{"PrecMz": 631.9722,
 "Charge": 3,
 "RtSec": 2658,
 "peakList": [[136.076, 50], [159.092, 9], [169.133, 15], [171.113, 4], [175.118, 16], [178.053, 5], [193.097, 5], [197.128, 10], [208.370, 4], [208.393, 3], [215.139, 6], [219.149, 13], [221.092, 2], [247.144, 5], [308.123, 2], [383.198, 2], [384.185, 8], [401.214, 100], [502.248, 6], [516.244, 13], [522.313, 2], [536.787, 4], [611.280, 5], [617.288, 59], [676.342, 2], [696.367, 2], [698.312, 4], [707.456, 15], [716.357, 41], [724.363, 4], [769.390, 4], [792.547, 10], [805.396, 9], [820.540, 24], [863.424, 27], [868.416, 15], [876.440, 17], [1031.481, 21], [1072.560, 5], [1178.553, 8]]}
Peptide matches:
#1 FDKGYISGYFVTDPER [99%]
Modifications: none
Elemental formula: C88H124N20O27
Calculated mass: 1892.8945 Da
Backbone bonds with an ion: 9 of 15
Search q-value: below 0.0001
Protein's organism: Amycolatopsis mediterranei
Residues the ladder does not order: F1-Y5, S7-G8, P14-E15
Peak identities: y1 +R at 175.118, y3 +PE at 401.214, y4 +D at 516.244, y5 +T at 617.288, y6 +V at 716.357, y7 +F at 863.424, b5 at 611.280, b6 +I at 724.363, b8 +SG at 868.416, b9 +Y at 1031.481, b10 +F at 1178.553, y3-NH3 at 384.185, a6 at 696.367, int GY-CO at 193.097, int FV-CO at 219.149, int GY at 221.092, int FV at 247.144, int SGY at 308.123, imm. Y at 136.076

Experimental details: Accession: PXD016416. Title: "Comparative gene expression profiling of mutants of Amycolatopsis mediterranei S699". The sample was obtained from Amycolatopsis mediterranei S699. Peptides were produced with trypsin as the protease. The data come from Q Exactive.